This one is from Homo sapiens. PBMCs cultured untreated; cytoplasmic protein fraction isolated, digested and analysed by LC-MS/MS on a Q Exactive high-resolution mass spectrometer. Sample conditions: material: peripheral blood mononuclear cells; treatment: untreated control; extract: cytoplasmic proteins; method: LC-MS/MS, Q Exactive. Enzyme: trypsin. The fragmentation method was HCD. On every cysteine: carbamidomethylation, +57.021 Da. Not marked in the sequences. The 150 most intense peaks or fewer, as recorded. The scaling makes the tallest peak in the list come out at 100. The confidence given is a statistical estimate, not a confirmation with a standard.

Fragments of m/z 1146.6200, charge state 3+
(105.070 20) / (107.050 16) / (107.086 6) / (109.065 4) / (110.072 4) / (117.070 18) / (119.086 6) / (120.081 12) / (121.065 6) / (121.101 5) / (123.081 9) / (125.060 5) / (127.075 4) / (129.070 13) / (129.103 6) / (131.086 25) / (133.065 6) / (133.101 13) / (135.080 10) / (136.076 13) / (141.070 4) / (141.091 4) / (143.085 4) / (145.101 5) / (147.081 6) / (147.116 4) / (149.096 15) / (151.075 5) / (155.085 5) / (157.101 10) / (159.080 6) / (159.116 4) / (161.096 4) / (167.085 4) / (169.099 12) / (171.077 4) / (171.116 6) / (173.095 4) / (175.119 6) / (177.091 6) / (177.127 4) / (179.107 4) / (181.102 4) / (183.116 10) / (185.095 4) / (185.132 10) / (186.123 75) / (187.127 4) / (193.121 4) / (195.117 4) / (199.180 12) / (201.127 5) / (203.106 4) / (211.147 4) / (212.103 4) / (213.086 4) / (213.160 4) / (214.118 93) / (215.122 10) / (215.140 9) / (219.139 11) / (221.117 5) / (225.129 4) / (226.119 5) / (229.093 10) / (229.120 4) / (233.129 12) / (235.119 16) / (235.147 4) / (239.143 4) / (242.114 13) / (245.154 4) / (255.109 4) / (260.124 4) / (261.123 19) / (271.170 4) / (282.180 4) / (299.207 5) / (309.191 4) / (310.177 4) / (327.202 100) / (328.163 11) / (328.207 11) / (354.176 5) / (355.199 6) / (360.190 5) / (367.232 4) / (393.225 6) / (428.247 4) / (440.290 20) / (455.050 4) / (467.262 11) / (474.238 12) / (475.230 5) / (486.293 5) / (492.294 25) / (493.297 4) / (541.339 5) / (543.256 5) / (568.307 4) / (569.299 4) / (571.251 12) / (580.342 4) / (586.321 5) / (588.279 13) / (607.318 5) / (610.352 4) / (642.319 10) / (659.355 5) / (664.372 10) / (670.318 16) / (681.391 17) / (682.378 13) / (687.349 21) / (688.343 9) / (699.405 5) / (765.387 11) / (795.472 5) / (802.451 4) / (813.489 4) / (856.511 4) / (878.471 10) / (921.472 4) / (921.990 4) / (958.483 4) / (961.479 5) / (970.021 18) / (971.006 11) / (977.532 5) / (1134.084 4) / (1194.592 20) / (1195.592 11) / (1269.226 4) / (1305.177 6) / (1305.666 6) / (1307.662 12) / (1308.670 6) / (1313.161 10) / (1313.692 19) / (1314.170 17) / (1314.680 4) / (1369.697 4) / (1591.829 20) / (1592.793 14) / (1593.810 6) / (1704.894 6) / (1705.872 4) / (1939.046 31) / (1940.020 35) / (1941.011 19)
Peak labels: 175.12: y(1), 393.23: y(3), 492.29: y(4), 607.32: y(5), 765.39: y(7), 878.47: y(8), 977.53: y(9), 569.30: y(10)++, 1194.59: y(11), 1307.66: y(12), 1591.83: y(15), 1704.89: y(16), 921.47: y(17)++, 1939.05: y(18), 970.02: y(18)++, 1313.16: y(24)++, 214.12: b(2), 327.20: b(3), 440.29: b(4), 541.34: b(5), 699.41: b(7), 309.19: b(3)-H2O, 310.18: b(3)-NH3, 610.35: b(6)-H2O, 681.39: b(7)-H2O, 682.38: b(7)-NH3, 795.47: b(8)-NH3, 186.12: a(2), 299.21: a(3), 213.16: VL internal, 215.14: IT internal, 229.09: NN internal, 233.13: PY-CO internal, 235.12: PH internal, 242.11: TSA-H2O internal, 260.12: TSA internal, 261.12: PY internal, 282.18: ALP internal, 328.16: VNN internal, 360.19: PYV internal, 588.28: PYVNN internal, 687.35: PYVNNV internal, 110.07: H immonium, 120.08: F immonium, 136.08: Y immonium, 187.13: a(2) M+1, 215.12: b(2) M+1, 328.21: b(3) M+1, 493.30: y(4) M+1, 1195.59: y(11) M+1, 1308.67: y(12) M+1
Rank 1: NVLITSALPYVNNVPHLGNIIGCVLSADVFAR as its M+1 isotope
Estimated confidence: 65%
Alternative assignments: NVLITSALPYVN[Deamidated]NVPHLGNIIGCVLSADVFAR (prob. 15%); NVLITSALPYVNN[Deamidated]VPHLGNIIGCVLSADVFAR (prob. 10%)
Protein match: Methionine--tRNA ligase, cytoplasmic (MARS1, P56192); Protein positions: 265-296